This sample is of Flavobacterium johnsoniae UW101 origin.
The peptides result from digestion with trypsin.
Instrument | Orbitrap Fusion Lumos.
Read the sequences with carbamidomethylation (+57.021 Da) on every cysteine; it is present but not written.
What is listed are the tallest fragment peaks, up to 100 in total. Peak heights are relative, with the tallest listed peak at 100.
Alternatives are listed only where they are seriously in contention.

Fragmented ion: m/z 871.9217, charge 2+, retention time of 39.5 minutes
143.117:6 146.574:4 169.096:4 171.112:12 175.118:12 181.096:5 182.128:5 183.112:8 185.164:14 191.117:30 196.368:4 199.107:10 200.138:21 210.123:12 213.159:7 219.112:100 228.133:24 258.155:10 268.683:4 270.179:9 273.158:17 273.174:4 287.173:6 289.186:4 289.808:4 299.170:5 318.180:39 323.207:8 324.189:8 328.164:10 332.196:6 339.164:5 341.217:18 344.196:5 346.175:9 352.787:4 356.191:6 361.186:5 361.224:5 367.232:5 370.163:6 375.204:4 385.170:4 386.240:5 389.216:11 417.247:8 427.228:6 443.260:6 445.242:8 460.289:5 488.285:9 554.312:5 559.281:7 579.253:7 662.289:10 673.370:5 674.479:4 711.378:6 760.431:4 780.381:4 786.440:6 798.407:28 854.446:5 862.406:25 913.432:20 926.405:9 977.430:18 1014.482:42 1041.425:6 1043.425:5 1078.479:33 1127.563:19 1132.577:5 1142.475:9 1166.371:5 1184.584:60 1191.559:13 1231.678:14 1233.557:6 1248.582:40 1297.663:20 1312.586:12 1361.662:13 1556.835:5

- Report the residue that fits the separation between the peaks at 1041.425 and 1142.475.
  The two peaks differ by 101.050; this matches threonine (T), residue mass 101.048.

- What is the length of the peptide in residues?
  It contains 15 residues.

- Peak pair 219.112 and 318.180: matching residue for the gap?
  The gap equals 99.068 and corresponds to valine (V), which has a residue mass of 99.068.

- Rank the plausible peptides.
  FAVLGLTDSLM[Oxidation]QEM[Oxidation]R (firm, 99%)

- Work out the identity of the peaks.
    175.12 y1+
  191.12 a2+
  219.11 b2+
  258.16 y2-CH4SO+
  270.18 internal VLG
  318.18 b3+
  341.22 internal AVLG
  460.29 a5+
  488.29 b5+
  579.25 y4+
  662.29 y5-CH4SO+
  862.41 y7-CH4SO+
  926.41 y7+
  977.43 y8-CH4SO+
  1041.43 y8+
  1078.48 y9-CH4SO+
  1142.48 y9+
  1191.56 y10-CH4SO+
  1248.58 y11-CH4SO+
  1312.59 y11+
  1361.66 y12-CH4SO+